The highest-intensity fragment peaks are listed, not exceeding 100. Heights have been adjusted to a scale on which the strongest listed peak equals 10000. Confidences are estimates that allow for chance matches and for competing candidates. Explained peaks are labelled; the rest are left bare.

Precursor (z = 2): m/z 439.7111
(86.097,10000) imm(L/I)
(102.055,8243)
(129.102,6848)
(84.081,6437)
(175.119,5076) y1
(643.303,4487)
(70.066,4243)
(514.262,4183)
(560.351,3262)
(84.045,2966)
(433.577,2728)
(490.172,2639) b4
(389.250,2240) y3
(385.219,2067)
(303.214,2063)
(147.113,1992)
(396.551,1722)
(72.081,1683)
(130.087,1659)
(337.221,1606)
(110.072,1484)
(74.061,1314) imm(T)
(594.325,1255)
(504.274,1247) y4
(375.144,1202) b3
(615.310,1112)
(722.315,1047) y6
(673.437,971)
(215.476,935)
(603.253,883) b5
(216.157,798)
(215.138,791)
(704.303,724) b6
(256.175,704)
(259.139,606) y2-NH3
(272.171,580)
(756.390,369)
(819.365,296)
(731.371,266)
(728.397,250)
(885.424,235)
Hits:
- RCDDLTR (high, 99%)
Modifications: none | Elemental formula: C33H59N13O13S | Monoisotopic mass: 877.4076 Da | Precursor mass error: +0.1 ppm | Share of listed intensity explained: 29% | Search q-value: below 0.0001 | Source protein: Probable ATP-dependent RNA helicase DDX17 (Ddx17, Q501J6) | Location: 351-357 | Species: Mus musculus | Observed mass: 877.408 Da | Order not fixed by the main ion series: C2-D3

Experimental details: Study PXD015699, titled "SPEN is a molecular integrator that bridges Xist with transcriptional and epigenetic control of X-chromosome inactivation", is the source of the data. The sample comes from Mus musculus. Sample details: material: nuclear extract; extract: GFP-trap immunoprecipitate. Proteolytic enzyme: trypsin. Measured on Q Exactive HF-X (HCD).